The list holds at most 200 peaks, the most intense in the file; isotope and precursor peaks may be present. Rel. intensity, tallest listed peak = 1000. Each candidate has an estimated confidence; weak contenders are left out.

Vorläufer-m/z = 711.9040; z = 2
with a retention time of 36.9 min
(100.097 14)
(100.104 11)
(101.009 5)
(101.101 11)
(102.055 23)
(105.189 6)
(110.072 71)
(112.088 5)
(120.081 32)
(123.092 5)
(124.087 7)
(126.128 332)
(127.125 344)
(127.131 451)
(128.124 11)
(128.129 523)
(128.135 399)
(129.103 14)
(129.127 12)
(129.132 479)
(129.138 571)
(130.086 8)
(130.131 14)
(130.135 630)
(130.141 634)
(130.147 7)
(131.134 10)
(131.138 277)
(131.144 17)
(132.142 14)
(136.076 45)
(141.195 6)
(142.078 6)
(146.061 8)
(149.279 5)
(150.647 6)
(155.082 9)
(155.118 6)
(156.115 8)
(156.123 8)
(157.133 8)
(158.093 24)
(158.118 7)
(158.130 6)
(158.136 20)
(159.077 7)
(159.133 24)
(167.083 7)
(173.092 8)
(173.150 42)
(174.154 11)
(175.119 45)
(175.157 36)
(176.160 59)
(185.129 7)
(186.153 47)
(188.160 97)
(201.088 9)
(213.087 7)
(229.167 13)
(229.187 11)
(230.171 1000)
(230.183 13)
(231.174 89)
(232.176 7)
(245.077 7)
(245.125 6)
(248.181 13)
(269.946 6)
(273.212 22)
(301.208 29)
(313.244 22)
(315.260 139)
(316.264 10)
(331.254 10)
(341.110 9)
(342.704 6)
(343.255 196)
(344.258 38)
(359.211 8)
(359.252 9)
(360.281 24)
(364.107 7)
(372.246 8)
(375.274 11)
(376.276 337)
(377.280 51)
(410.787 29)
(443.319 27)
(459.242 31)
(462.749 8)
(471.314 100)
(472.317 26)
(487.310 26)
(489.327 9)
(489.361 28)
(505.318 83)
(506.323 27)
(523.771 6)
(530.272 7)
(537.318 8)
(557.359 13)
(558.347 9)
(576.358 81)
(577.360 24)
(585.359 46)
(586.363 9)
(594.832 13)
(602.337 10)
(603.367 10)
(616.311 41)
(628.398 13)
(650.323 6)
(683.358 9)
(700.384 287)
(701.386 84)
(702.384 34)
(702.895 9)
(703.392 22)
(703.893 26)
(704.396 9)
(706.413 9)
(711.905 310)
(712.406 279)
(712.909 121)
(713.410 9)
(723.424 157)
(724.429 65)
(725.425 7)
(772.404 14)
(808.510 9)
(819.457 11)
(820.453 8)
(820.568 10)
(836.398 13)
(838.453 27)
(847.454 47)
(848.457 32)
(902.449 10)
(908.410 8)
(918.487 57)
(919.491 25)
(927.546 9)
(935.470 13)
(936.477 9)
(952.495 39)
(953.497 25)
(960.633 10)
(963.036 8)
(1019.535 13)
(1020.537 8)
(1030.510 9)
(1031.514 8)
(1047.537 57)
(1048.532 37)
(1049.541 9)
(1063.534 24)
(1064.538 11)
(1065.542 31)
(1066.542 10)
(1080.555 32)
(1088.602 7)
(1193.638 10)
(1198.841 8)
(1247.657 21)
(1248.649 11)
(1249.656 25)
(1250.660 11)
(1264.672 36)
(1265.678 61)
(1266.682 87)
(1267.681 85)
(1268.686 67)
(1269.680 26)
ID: (+229.16)-LQNDFAEK(+229.16)
Match confidence: very high
Runners-up: n/a
Molecular formula: C58[13C]8H105N13[15N]2O19 | Monoisotopic mass: 1421.7920 Da | Precursor mass error: +1.0 ppm | Backbone bonds with an ion: 7 of 7 | Precursor neutral mass: 1421.793 Da | Stretches of unproven order: none
Peak annotations: 102.055 is imm. E; 120.081 is imm. F; 126.128 is tag reporter; 127.125 is tag reporter; 127.131 is tag reporter; 128.124 is tag reporter; 128.129 is tag reporter; 128.135 is tag reporter; 129.127 is tag reporter; 129.132 is tag reporter; 129.138 is tag reporter; 130.131 is tag reporter; 130.135 is tag reporter; 130.141 is tag reporter; 130.147 is tag reporter; 131.134 is tag reporter; 131.138 is tag reporter; 131.144 is tag reporter; 132.142 is tag reporter 13C; 173.092 is AE-CO internal; 201.088 is AE internal; 230.171 is whole tag; 231.174 is whole tag 13C; 232.176 is whole tag 13C2; 315.260 is a1; 316.264 is a1 13C; 343.255 is b1; 344.258 is b1 13C; 359.252 is y1-NH3; 376.276 is y1; 377.280 is y1 13C; 443.319 is a2; 471.314 is b2; 472.317 is b2 13C; 487.310 is y2-H2O; 505.318 is y2; 506.323 is y2 13C; 557.359 is a3; 558.347 is y3-H2O; 576.358 is y3; 577.360 is y3 13C; 585.359 is b3; 586.363 is b3 13C; 683.358 is b4-NH3; 700.384 is b4; 701.386 is b4 13C; 702.384 is b4 13C2; 702.895 is precursor-H2O^2+; 703.392 is b4 13C3; 711.905 is precursor^2+; 712.406 is precursor^2+ 13C; 712.909 is precursor^2+ 13C2; 713.410 is precursor^2+ 13C3; 723.424 is y4; 724.429 is y4 13C; 819.457 is a5; 838.453 is y5; 847.454 is b5; 848.457 is b5 13C; 918.487 is b6; 919.491 is b6 13C; 935.470 is y6-NH3; 936.477 is y6-NH3 13C; 952.495 is y6; 953.497 is y6 13C; 1019.535 is a7; 1020.537 is a7 13C; 1030.510 is b7-NH3; 1031.514 is b7-NH3 13C; 1047.537 is b7; 1048.532 is b7 13C; 1049.541 is b7 13C2; 1063.534 is y7-NH3; 1064.538 is y7-NH3 13C; 1080.555 is y7

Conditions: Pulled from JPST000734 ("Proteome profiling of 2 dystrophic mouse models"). Sample origin: Mus musculus. The sample: strain: C57BL/6 background; material: tibialis anterior muscle; health: mixed: healthy and Duchenne muscular dystrophy models; time: 80 weeks of age; multiplexed genotypes: wild type, mdx, mdx52 (3 mice each); fraction: IEF fraction 45. The sample was digested using trypsin. For these measurements the instrument was Q Exactive and fragmentation was done by HCD.